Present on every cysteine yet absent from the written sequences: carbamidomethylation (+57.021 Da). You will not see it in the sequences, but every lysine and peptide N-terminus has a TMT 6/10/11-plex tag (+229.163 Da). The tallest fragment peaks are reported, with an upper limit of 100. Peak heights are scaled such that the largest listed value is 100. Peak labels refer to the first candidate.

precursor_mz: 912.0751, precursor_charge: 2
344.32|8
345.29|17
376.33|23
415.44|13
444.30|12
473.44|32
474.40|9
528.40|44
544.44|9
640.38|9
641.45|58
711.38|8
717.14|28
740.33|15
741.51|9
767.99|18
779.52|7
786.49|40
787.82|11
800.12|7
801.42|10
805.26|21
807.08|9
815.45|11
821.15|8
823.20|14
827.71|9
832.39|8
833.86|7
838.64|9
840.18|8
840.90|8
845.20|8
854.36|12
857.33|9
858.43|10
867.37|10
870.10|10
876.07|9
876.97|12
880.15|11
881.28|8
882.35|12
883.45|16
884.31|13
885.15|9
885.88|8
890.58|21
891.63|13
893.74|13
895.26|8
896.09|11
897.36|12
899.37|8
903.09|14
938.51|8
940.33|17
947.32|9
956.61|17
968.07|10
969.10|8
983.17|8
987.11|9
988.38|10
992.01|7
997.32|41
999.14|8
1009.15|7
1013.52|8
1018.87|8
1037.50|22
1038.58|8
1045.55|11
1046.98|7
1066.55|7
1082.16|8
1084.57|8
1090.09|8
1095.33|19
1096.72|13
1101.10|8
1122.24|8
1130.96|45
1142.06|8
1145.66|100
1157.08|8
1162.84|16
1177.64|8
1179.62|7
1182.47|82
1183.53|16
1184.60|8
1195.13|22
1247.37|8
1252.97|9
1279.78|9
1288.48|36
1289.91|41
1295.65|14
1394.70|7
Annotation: y1 +K (376.33) | y5 (786.49) | y7 +GI (956.61) | y9 +PE (1182.47) | y10 +L (1295.65) | b1 +N (344.32) | b3 +AL (528.40) | b4 +L (641.45) | b6 +PE (867.37) | b8 +GI (1037.50) | y7-H2O (938.51) | parent-H2O 2+ (903.09) | b8 iso1 (1038.58) | y9 iso1 (1183.53)
Best candidate: NALLPEGIPSLLK - 99%
PTMs: only the fixed ones
Molecular formula: C79[13C]8H149N17[15N]2O22
Error: +1.3 ppm
Bonds covered: 6 of 12
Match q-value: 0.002
Taxon: Homo sapiens
Residues whose order the peaks leave open: A2-L3, P5-E6, G7-I8, P9-L12

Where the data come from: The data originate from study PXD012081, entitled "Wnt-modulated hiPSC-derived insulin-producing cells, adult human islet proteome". Material from Homo sapiens was analysed. Experimental condition: run type: fraction series; material: hiPSC-derived pancreatic endocrine cells and adult pancreatic islets (mixed in TMT pool); extract: basic pH reversed-phase peptide fraction. Digestion: trypsin. Spectra were acquired by CID fragmentation; the instrument was Orbitrap Fusion. Fragment masses are of low resolution, good to about 0.5 m/z.